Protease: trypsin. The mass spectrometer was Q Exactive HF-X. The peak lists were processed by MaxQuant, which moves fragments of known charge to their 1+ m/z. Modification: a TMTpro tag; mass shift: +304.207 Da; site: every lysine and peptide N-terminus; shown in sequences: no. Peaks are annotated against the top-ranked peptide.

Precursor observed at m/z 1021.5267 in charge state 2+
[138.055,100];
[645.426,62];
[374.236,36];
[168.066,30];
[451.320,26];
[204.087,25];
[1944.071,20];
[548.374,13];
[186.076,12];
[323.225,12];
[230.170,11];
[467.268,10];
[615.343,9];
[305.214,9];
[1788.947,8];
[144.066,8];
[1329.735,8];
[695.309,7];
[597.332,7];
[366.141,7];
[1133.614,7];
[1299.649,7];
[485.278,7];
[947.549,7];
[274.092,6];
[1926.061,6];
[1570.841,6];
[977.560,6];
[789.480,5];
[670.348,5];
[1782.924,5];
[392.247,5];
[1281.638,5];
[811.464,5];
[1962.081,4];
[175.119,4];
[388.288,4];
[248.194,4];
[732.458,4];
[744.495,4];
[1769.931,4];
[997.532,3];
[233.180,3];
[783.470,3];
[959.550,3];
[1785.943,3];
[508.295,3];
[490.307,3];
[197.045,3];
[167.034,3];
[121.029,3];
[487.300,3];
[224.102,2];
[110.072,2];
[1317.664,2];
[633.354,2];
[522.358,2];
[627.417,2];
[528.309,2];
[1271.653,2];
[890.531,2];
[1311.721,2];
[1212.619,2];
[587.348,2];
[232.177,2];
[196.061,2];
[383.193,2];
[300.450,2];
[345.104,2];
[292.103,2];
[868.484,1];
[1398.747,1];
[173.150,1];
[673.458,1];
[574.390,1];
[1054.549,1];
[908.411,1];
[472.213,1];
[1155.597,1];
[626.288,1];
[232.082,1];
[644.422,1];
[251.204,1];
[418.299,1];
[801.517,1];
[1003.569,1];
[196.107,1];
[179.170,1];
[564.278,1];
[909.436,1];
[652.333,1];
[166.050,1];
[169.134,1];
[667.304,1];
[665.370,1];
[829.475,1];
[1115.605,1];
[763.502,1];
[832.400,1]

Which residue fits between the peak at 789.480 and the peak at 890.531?
Observed 101.051, residue mass 101.048, matched to threonine (T).

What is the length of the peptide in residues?
Residue count: 15.

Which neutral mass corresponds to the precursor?
First m/z − 1.00728, then × 2: 2041.039 Da.

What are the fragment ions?
- y1, 451.320
- y2, 548.374
- y3, 645.426
- y4, 732.458
- y5, 789.480
- y6, 890.531
- y7, 947.549
- y9, 1133.614
- y11, 1329.735
- y11²⁺, 665.370
- y14, 1570.841
- b1, 472.213
- b3, 626.288
- b6, 909.436
- y3-H2O, 627.417
- y9-H2O, 1115.605
- y11-H2O, 1311.721
- y12-H2O, 1398.747
- b3-H3PO4, 528.309
- b4-H3PO4, 615.343
- b4-H2O, 695.309
- b6-H3PO4, 811.464
- b7-H3PO4, 868.484
- b8-H3PO4, 997.532
- b9-H3PO4, 1054.549
- b10-H3PO4, 1155.597
- b11-H3PO4, 1212.619
- b12-H3PO4, 1299.649
- int PVGE, 383.193
- whole tag, 305.214

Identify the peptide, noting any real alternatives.
S(ph)PGSPVGEGTGSPPK, 99%

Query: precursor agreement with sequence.
The theoretical value, m/z 1021.5262, yields a relative error of +0.5 ppm.